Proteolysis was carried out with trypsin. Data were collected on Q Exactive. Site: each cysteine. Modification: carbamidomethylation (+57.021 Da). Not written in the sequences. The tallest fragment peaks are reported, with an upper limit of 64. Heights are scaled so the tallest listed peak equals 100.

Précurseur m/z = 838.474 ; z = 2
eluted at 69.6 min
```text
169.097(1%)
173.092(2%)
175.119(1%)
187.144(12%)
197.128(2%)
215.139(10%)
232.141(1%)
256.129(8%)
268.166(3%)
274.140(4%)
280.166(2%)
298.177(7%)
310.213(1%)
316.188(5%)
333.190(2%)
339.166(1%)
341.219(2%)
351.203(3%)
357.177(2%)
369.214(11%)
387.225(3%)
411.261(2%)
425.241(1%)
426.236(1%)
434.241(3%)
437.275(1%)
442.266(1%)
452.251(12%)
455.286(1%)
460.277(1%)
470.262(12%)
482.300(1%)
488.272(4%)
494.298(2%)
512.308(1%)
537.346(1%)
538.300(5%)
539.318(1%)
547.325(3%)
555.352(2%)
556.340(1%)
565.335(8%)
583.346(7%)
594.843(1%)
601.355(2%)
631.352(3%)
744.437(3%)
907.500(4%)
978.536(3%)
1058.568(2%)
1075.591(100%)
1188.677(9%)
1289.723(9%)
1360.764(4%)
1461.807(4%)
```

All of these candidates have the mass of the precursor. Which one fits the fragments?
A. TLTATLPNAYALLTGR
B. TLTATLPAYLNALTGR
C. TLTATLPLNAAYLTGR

B
Matches among the b and y ions: 16 for A, 19 for B and 16 for C.

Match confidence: firm
Fragment annotation: [(169.097, "int. PA"), (173.092, "int. TA"), (175.119, "y1"), (187.144, "a2"), (197.128, "b2-H2O"), (215.139, "b2"), (232.141, "y2"), (256.129, "int. TAT-H2O"), (274.140, "int. TAT"), (298.177, "b3-H2O"), (316.188, "b3"), (333.190, "y3"), (369.214, "b4-H2O"), (387.225, "b4"), (460.277, "a5"), (470.262, "b5-H2O"), (488.272, "b5"), (538.300, "y10 2+"), (583.346, "b6-H2O"), (594.843, "y11 2+"), (601.355, "b6"), (631.352, "y6"), (744.437, "y7"), (907.500, "y8"), (978.536, "y9"), (1058.568, "y10-NH3"), (1075.591, "y10"), (1188.677, "y11"), (1289.723, "y12"), (1360.764, "y13"), (1461.807, "y14")]